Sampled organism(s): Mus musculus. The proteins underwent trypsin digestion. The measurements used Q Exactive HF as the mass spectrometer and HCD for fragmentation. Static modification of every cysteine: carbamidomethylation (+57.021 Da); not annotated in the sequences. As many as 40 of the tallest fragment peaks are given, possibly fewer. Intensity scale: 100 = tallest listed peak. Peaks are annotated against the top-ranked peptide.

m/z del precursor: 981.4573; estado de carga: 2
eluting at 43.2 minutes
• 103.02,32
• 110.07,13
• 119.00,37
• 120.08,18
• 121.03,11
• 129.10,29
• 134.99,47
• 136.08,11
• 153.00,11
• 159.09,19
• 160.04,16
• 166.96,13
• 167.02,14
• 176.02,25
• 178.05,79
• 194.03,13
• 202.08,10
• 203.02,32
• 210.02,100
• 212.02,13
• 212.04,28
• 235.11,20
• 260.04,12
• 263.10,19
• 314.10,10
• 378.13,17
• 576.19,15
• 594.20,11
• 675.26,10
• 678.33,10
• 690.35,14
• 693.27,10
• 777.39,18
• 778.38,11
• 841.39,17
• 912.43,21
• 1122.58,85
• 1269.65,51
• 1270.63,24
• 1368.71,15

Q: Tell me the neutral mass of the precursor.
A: (m/z − 1.00728) × 2 = 1960.900 Da.

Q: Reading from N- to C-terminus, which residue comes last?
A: Residue: arginine (R).

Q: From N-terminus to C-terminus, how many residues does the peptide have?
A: The peptide is 16 residues long.

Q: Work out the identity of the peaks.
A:
  678.33 y(5)
  841.39 y(6) +Y
  912.43 y(7) +A
  1122.58 y(9) +PI
  1269.65 y(10) +F
  1368.71 y(11) +V
  263.10 b(2) +DF
  378.13 b(3) +D
  594.20 b(5) +SE
  693.27 b(6) +V
  576.19 b(5)-H2O
  675.26 b(6)-H2O
  235.11 a(2)
  120.08 immonium F
  136.08 immonium Y
  159.09 immonium W

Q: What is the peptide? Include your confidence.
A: DFDSEVFPIAYMSWVR (confident)

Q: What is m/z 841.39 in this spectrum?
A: What appears at m/z 841.39 is y(6), namely the last 6 residues (YMSWVR), charge 1+.

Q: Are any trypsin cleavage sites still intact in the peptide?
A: Missed sites: 0.

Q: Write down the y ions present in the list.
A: y5, y6, y7, y9, y10 and y11.

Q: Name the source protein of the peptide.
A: Immunoglobulin heavy variable V15-2 (Ighv15-2, A0A0A6YX72), residues 43 to 58.